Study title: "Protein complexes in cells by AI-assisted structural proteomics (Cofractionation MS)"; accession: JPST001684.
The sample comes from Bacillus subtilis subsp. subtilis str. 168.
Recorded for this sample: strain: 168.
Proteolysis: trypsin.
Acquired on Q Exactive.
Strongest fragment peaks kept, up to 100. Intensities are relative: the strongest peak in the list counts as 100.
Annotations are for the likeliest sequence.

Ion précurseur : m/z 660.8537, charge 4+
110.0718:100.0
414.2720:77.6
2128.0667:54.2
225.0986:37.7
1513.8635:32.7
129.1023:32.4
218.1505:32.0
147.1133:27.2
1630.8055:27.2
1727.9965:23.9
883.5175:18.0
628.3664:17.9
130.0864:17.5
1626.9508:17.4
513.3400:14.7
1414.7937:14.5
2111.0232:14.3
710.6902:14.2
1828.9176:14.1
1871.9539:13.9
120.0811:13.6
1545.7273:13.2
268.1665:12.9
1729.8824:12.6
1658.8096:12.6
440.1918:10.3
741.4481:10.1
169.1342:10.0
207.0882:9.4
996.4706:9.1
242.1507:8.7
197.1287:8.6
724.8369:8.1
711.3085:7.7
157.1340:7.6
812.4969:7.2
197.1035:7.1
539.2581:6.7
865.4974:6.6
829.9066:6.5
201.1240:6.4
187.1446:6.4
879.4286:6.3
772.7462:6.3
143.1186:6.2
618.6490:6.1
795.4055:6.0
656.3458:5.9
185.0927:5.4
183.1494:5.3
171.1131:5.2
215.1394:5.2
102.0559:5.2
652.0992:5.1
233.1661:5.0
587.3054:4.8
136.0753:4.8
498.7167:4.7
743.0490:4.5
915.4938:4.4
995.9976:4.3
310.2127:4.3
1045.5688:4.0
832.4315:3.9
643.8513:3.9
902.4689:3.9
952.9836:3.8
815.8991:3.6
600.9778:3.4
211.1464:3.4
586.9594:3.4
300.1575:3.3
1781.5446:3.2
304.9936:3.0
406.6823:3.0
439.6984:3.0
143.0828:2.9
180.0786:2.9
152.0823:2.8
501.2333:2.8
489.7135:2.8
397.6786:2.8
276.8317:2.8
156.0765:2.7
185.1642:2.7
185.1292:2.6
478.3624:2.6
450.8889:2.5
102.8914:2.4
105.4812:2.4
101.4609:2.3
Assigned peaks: none
First choice: no peptide assigned